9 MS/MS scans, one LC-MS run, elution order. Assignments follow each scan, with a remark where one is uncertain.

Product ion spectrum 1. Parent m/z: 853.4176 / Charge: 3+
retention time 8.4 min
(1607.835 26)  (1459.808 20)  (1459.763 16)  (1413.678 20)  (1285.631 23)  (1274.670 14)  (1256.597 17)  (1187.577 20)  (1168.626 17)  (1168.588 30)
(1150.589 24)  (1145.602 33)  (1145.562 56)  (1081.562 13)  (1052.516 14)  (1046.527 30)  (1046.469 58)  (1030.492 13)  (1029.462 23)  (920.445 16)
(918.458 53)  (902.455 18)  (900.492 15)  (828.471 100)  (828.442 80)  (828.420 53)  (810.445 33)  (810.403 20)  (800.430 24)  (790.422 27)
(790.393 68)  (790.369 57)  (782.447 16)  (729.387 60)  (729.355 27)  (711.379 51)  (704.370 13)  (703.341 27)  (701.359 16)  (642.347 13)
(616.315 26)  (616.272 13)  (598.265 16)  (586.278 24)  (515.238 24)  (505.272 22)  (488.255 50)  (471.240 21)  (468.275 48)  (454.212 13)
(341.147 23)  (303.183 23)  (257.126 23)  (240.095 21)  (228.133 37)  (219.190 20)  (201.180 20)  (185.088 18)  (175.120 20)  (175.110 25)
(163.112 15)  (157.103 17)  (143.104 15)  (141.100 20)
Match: [iTRAQ8plex]-YSSSVPSSSVQVQQSSQGQQR - 0.99
Elemental formula: C98[13C]7H172N33[15N]O40
Explained intensity: 32%
Species: Arachis hypogaea
Stretches of unproven order: S4-V5, P6-Q11, V12-Q14, G18-Q19
Ion assignments:
- 175.12: y1+
- 303.18: y2+
- 488.26: y4+
- 616.32: y5+
- 703.34: y6+
- 790.37: y7+
- 1145.56: y10+
- 468.28: b1+
- 642.35: b3+
- 828.44: b5+
- 471.24: y4-NH3+
- 1029.46: y9-NH3+
- 515.24: y9-NH3++
- 1256.60: y11-NH3+
- 810.45: b5-H2O+
- 1081.56: b8-H2O+
- 1168.59: b9-H2O+
- 586.28: internal PSSSVQ

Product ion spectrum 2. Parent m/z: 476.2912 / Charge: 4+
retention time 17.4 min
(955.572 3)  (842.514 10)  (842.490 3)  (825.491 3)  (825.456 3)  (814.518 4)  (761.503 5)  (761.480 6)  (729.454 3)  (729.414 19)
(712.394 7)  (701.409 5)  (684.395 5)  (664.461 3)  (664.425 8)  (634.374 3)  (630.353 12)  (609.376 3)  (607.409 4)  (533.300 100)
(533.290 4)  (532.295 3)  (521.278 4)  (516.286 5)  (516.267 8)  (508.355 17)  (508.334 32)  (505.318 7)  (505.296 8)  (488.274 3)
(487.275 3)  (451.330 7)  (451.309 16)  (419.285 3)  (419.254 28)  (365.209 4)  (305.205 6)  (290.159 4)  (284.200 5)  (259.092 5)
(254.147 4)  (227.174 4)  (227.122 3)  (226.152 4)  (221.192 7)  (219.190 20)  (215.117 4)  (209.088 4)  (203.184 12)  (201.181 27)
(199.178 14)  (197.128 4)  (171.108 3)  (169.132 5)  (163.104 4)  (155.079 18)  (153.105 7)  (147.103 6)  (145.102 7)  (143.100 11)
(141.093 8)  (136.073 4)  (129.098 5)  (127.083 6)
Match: [iTRAQ8plex]-NNPVLIGEPGVGK[iTRAQ8plex] - 0.60; or [iTRAQ8plex]-NNPVIIGEPGVGK[iTRAQ8plex] - 0.35
The I/L forms fit the peaks equally well.
Ion assignments (best match):
- 508.33: y2+
- 607.41: y3+
- 664.43: y4+
- 761.48: y5+
- 419.25: b1+
- 533.30: b2+
- 630.35: b3+
- 729.41: b4+
- 842.51: b5+
- 955.57: b6+
- 516.27: b2-NH3+
- 712.39: b4-NH3+
- 825.49: b5-NH3+
- 505.30: a2+
- 155.08: internal PG
- 169.13: internal PV-CO
- 197.13: internal PV
- 199.18: internal LI-CO
- 227.17: internal LI
- 254.15: internal PGV

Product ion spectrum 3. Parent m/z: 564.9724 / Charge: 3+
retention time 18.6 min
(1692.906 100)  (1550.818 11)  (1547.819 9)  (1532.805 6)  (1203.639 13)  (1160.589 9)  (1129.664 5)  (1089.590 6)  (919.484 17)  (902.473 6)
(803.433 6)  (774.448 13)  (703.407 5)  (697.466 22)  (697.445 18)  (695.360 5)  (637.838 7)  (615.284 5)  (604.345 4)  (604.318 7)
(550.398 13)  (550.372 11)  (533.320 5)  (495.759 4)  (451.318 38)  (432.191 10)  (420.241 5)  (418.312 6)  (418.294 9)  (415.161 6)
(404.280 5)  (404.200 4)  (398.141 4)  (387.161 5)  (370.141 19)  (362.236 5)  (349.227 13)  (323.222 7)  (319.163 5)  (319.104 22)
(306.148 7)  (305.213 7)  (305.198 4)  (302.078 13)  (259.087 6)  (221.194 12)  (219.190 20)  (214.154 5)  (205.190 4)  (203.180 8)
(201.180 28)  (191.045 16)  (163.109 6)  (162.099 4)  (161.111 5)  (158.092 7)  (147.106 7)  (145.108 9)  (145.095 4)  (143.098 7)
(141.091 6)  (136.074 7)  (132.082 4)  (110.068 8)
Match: [iTRAQ8plex]-IDRDDAVNAMLR - 0.90
Elemental formula: C63[13C]7H121N22[15N]O23S
Explained intensity: 28%
Species: Arachis hypogaea
Stretches of unproven order: R3-D5, M10-R12
Ion assignments:
- 604.32: y5+
- 1160.59: y10+
- 418.29: b1+
- 533.32: b2+
- 919.48: b5+
- 495.76: b6++
- 1089.59: b7+
- 1203.64: b8+
- 637.84: b9++
- 158.09: y1-NH3+
- 1692.91: precursor+
- 305.21: tag ion

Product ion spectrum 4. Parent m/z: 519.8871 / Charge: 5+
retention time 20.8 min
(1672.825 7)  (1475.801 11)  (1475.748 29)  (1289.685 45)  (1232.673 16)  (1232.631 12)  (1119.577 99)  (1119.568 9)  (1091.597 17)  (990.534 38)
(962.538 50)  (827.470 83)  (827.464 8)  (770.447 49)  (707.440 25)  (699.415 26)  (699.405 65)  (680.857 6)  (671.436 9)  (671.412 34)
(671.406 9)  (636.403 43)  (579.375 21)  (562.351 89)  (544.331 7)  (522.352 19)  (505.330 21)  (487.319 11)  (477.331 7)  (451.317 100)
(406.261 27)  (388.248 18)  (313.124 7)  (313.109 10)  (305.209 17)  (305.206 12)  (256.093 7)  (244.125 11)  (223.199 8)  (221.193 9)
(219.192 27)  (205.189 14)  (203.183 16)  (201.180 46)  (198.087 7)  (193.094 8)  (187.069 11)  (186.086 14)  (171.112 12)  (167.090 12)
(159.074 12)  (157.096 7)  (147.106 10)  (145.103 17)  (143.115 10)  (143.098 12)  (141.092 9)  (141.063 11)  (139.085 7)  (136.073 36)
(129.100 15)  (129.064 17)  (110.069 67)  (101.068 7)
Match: [iTRAQ8plex]-TVGHAGYELGADASGVVAGGAK[iTRAQ8plex] - 0.99
Elemental formula: C99[13C]14H183N31[15N]2O36
Explained intensity: 67%
Species: Arachis hypogaea
Stretches of unproven order: A13-V17
Ion assignments:
- 451.32: y1+
- 522.35: y2+
- 579.38: y3+
- 636.40: y4+
- 707.44: y5+
- 406.26: b1+
- 505.33: b2+
- 562.35: b3+
- 699.41: b4+
- 770.45: b5+
- 827.47: b6+
- 990.53: b7+
- 1119.58: b8+
- 1232.67: b9+
- 1289.69: b10+
- 680.86: b11++
- 1475.75: b12+
- 487.32: b2-H2O+
- 1672.83: b15-H2O+
- 477.33: a2+
- 671.41: a4+
- 962.54: a7+
- 157.10: internal VG
- 171.11: internal LG
- 110.07: immonium H
- 136.07: immonium Y

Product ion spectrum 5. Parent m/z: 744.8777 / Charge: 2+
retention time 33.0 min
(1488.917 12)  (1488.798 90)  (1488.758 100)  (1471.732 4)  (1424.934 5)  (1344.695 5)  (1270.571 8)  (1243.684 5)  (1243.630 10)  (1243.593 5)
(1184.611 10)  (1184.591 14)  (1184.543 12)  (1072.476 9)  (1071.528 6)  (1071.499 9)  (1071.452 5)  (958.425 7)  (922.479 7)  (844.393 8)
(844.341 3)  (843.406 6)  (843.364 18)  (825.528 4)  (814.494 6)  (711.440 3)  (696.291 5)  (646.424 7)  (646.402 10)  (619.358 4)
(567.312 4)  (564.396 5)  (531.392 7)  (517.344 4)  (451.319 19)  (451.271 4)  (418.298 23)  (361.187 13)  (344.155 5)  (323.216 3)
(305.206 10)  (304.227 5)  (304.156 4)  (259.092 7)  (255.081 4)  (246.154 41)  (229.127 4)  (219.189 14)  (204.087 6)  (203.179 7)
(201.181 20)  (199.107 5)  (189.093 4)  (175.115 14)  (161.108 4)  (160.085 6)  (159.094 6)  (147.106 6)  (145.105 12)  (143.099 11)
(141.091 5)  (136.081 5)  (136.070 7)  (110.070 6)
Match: [iTRAQ8plex]-LIDFGYDDAR - 0.99
Elemental formula: C60[13C]7H101N16[15N]O21
Explained intensity: 33%
Stretches of unproven order: I2-D3, G5-D7, A9-R10
Ion assignments:
- 246.15: y2+
- 361.19: y3+
- 696.29: y6+
- 843.36: y7+
- 418.30: b1+
- 646.40: b3+
- 1243.63: b8+
- 229.13: y2-NH3+
- 344.16: y3-NH3+
- 1488.76: precursor+

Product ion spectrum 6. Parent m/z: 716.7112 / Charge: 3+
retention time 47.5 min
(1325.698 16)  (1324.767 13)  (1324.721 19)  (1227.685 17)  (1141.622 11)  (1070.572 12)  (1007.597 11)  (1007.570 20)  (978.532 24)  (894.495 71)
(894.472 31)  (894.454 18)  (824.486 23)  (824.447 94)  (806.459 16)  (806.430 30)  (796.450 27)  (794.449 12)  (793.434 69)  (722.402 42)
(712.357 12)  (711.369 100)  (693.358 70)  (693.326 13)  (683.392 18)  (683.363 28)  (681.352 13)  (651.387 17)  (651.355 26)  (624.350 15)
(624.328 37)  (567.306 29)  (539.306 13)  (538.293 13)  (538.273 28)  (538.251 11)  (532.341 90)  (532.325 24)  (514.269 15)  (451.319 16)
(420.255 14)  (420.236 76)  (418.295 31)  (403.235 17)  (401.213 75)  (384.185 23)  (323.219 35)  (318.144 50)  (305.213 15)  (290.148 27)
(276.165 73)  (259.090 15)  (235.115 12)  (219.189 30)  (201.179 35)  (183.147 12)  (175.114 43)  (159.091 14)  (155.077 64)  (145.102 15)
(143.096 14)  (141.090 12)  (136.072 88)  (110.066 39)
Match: [iTRAQ8plex]-DFGSIPGYLTAALHPER - 0.99
Elemental formula: C91[13C]7H150N25[15N]O28
Explained intensity: 46%
Stretches of unproven order: P6-G7, P15-R17
Ion assignments:
- 401.21: y3+
- 538.27: y4+
- 651.36: y5+
- 722.40: y6+
- 793.43: y7+
- 894.47: y8+
- 1007.57: y9+
- 1324.72: y12+
- 420.24: b1+
- 567.31: b2+
- 624.33: b3+
- 711.37: b4+
- 824.45: b5+
- 978.53: b7+
- 384.19: y3-NH3+
- 693.36: b4-H2O+
- 806.43: b5-H2O+
- 539.31: a2+
- 683.36: a4+
- 796.45: a5+
- 318.14: internal PGY
- 305.21: tag ion

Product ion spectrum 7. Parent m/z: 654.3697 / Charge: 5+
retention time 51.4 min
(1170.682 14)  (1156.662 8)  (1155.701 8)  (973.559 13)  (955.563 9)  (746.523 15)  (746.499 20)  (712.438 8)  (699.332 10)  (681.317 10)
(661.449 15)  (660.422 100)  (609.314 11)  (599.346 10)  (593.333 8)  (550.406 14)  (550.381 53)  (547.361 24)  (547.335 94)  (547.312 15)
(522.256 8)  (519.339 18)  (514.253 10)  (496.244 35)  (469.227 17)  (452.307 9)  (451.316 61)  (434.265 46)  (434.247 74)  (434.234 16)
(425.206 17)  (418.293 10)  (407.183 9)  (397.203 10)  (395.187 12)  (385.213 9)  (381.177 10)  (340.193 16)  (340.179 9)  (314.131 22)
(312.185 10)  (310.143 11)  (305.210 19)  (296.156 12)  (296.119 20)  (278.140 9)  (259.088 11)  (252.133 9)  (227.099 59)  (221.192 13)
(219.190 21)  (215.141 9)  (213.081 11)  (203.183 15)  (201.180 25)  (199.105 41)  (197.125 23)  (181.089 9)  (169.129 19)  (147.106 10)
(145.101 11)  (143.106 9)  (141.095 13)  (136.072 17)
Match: [iTRAQ8plex]-ELIPESVTIIPELEETPPTEPVVK[iTRAQ8plex] - 0.90
Elemental formula: C135[13C]14H247N31[15N]2O47
Explained intensity: 41%
Stretches of unproven order: P4-S6, V7-T16, P17-E20, P21-V22
Ion assignments:
- 451.32: y1+
- 550.38: y2+
- 746.50: y4+
- 1170.68: y8+
- 434.25: b1+
- 547.34: b2+
- 660.42: b3+
- 973.56: b6+
- 519.34: a2+
- 296.16: internal TPP
- 314.13: internal PES
- 397.20: internal TPPT
- 469.23: internal PELE
- 305.21: tag ion

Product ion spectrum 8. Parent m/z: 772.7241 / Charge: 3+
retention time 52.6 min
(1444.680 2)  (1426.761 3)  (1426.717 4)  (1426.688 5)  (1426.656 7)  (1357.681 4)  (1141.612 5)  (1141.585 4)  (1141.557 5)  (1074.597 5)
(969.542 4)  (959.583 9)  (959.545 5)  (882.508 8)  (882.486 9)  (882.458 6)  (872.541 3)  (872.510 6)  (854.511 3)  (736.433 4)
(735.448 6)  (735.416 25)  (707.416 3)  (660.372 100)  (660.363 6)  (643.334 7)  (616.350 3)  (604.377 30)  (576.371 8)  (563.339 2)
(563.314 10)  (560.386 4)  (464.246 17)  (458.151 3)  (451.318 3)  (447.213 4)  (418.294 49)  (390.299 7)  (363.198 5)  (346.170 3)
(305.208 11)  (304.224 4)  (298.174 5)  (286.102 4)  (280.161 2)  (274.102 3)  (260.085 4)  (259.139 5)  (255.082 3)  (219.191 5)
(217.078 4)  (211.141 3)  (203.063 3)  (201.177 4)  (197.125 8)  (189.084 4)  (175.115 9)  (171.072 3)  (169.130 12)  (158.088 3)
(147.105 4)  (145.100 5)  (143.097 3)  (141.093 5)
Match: [iTRAQ8plex]-IWMFSGDTDSVIPVTSTR - 0.50; or [iTRAQ8plex]-IWMFSGDTDSVLPVTSTR - 0.50
The I/L forms fit the peaks equally well.
Ion assignments (best match):
- 363.20: y3+
- 464.25: y4+
- 563.31: y5+
- 660.36: y6+
- 872.51: y8+
- 959.55: y9+
- 1074.60: y10+
- 418.29: b1+
- 604.38: b2+
- 735.42: b3+
- 882.49: b4+
- 1141.56: b7+
- 1444.68: b10+
- 259.14: y2-NH3+
- 346.17: y3-NH3+
- 447.21: y4-NH3+
- 643.33: y6-NH3+
- 854.51: y8-H2O+
- 1426.66: b10-H2O+
- 390.30: a1+
- 576.37: a2+
- 707.42: a3+
- 274.10: internal GDT
- 298.17: internal PVT

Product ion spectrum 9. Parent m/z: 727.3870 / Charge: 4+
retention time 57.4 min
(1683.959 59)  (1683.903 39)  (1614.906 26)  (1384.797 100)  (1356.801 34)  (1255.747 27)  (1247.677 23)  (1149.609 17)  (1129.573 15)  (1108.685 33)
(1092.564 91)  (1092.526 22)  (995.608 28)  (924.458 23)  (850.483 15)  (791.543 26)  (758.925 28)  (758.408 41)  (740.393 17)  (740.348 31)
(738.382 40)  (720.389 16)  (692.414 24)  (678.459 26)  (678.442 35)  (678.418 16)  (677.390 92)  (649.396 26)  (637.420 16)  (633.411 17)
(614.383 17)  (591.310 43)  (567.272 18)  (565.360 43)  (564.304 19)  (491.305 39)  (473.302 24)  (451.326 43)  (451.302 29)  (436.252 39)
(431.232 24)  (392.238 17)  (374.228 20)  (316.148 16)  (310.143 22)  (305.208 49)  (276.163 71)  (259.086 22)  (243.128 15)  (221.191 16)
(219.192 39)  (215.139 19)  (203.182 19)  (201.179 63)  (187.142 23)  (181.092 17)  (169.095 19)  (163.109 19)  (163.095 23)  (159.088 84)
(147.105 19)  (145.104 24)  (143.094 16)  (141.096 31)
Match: [iTRAQ8plex]-K[iTRAQ8plex]EELFEMVSIPAWFTVDTR - 0.99
Elemental formula: C120[13C]14H208N30[15N]2O37S
Explained intensity: 33%
Stretches of unproven order: K1-E3, S9-I10, P11-A12, T15-D17, T18-R19
Ion assignments:
- 276.16: y2+
- 591.31: y5+
- 738.38: y6+
- 924.46: y7+
- 1092.56: y9+
- 995.61: b3+
- 1108.69: b4+
- 1255.75: b5+
- 1384.80: b6+
- 758.41: b7++
- 1614.91: b8+
- 1683.90: b9-H2O+
- 1149.61: b14-H2O++
- 1356.80: a6+
- 316.15: internal TVD
- 431.23: internal MVSI

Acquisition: Organism: Arachis hypogaea. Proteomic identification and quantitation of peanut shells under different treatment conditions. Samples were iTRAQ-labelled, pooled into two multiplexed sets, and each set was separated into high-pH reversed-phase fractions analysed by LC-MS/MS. The sample: run type: fraction series; material: shell; extract: high-pH reversed-phase peptide fraction; itraq channels: mixed treatment conditions. Proteins were proteolysed with trypsin. MS/MS acquired on TripleTOF 5600.